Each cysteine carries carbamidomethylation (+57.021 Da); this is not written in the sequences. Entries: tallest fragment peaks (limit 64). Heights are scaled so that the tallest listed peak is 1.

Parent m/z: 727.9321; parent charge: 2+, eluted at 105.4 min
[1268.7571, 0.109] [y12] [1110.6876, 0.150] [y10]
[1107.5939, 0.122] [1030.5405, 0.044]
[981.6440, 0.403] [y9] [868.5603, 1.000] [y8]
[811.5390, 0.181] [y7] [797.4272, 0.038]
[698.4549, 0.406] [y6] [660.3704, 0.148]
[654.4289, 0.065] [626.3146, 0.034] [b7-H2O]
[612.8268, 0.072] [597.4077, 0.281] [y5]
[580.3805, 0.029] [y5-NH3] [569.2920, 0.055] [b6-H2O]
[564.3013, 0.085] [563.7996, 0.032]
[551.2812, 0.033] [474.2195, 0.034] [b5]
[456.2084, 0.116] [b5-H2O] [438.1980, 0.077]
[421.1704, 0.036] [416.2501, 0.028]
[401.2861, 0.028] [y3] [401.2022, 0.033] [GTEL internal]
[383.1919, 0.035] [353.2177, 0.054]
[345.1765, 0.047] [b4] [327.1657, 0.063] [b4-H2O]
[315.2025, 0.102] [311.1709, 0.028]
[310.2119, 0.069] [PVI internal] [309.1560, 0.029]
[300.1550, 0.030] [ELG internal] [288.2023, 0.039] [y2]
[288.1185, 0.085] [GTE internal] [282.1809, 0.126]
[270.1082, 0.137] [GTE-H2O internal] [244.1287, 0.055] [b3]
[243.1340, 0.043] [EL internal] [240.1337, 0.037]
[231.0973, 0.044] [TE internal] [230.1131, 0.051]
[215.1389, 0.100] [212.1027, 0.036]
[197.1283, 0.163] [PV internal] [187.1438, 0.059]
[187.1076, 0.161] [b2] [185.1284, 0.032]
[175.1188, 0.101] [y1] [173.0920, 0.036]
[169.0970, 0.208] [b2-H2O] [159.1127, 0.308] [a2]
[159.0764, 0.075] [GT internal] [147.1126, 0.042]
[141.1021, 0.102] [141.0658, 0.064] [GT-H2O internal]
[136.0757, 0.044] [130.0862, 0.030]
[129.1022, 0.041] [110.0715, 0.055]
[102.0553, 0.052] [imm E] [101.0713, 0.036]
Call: SVGTELGITPVIIR, 99%
Modified residues: none
Elemental formula: C65H115N17O20
Calculated mass: 1453.8504 Da
Precursor mass error: -0.5 ppm
Intensity explained: 71%
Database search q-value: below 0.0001
Measured neutral mass: 1453.850 Da
Probable second peptide in the scan: ITIPALATQYPNVHPFTPAK/3 at m/z 727.07, with 147.1126 = y1, 215.1389 = b2, 315.2025 = y3, 416.2501 = y4, 660.3704 = y6, 797.4272 = y7, 1107.5939 = y10

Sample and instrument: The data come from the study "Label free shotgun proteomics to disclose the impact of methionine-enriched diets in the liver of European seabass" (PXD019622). The sample was sourced from Dicentrarchus labrax. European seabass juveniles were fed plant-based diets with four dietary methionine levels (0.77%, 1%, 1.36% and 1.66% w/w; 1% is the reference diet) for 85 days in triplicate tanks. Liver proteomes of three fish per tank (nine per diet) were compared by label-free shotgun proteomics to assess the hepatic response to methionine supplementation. The sample: material: liver; time: 85 days of feeding. The digesting enzyme was trypsin. Tandem mass spectra were obtained on Q Exactive.